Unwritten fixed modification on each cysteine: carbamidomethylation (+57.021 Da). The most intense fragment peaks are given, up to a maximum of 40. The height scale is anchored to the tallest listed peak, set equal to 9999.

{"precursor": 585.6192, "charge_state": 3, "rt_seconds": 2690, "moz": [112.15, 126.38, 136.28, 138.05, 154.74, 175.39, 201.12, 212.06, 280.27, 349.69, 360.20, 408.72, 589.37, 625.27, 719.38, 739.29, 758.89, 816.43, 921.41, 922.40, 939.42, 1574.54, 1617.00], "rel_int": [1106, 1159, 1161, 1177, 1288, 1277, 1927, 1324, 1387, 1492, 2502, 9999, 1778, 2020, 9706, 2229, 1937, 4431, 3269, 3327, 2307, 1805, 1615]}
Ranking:
1. DLGSHDNLSPPFVNSR (prob. 90%)
Calculated mass: 1753.8384 Da
Intensity explained: 69%
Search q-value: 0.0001
Taxon: Homo sapiens
Neutral mass: 1753.836 Da
Marked peaks: a2 at 201.12, y6++ at 360.20, y7++ at 408.72, b6 at 625.27, y6 at 719.38, b7 at 739.29, y7 at 816.43, b9-H2O at 921.41, b9-NH3 at 922.40, b9 at 939.42

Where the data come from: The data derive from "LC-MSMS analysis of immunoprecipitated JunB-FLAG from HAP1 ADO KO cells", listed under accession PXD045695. The sample under study is from Homo sapiens. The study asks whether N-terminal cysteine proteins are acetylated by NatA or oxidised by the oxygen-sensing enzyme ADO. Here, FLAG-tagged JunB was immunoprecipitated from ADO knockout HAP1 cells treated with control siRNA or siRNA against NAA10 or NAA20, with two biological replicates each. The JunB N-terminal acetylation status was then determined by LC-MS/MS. Conditions of this sample: strain: HAP1; material: cells; genotype: ADO knockout, transfected with JUNB-FLAG plasmid; health: chronic myelogenous leukemia derived cell line; treatment: non-targeting control siRNA; dose: 25 nM siRNA; medium: IMDM; extract: JUNB-FLAG immunoprecipitation (Flag-Trap), Arg-C digest. Fragment spectra were generated by HCD and measured on Orbitrap Eclipse.